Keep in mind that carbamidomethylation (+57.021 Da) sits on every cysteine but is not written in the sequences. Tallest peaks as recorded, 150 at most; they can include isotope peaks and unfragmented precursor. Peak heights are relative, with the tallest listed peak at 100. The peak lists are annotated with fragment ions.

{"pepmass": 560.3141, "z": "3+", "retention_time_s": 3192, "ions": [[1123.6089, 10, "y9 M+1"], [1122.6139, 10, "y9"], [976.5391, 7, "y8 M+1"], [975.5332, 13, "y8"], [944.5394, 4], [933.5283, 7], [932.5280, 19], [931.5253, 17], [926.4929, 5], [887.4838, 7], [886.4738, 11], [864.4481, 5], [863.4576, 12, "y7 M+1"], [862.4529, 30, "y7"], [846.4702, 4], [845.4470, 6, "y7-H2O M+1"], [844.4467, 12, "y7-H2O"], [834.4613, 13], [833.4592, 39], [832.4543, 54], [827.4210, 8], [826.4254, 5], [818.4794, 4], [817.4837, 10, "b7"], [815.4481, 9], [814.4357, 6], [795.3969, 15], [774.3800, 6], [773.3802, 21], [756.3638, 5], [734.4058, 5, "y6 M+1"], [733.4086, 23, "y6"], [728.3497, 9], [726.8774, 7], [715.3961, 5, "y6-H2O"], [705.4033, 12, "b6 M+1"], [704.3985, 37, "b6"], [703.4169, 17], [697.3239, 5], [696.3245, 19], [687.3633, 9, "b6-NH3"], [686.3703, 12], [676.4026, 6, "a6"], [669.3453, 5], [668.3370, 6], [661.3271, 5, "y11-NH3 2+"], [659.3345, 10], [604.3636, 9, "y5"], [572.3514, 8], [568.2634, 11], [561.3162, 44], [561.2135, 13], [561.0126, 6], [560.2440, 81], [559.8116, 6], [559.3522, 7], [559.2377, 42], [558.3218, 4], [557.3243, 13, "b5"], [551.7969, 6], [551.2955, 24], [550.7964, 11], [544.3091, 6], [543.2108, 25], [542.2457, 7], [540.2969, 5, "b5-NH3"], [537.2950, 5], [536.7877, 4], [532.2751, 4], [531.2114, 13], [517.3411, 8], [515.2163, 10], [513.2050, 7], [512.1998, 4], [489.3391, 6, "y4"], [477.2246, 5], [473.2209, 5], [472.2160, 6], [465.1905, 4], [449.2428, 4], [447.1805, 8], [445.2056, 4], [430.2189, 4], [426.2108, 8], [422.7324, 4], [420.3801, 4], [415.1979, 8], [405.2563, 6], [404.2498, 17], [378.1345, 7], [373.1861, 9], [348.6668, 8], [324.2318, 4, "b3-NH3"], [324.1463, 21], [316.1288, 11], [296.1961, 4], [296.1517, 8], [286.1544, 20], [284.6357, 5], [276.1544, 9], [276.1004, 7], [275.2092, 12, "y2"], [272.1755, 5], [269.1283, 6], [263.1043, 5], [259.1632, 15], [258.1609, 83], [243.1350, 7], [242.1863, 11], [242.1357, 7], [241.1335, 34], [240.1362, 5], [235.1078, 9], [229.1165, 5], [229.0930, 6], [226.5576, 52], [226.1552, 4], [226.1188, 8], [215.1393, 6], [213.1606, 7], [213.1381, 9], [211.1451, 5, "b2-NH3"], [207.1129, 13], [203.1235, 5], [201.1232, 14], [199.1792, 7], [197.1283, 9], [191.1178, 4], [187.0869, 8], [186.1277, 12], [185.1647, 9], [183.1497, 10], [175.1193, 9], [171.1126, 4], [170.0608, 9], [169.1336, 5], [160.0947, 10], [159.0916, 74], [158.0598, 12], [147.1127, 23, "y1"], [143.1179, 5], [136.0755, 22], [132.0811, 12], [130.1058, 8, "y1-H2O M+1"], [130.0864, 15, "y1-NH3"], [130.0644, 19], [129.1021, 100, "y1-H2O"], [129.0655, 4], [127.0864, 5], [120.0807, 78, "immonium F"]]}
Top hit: KVLESFLEEDTLKK, 99%
Modifications: none
Formula: C76H127N17O25
Explained intensity: 25%
Source protein: Type II and III secretion system protein (CBS1_02350, A0ABX5QUK4)
Neutral mass: 1677.920 Da
Order not shown by the fragments: K1-S5, T11-L12

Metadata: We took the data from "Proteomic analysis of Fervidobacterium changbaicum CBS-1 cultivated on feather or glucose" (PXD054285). The sample derives from Fervidobacterium changbaicum. Experimental condition: strain: CBS-1; genome: CP026721. Proteolytic enzyme: trypsin. Note that the instrument was Orbitrap Exploris 480.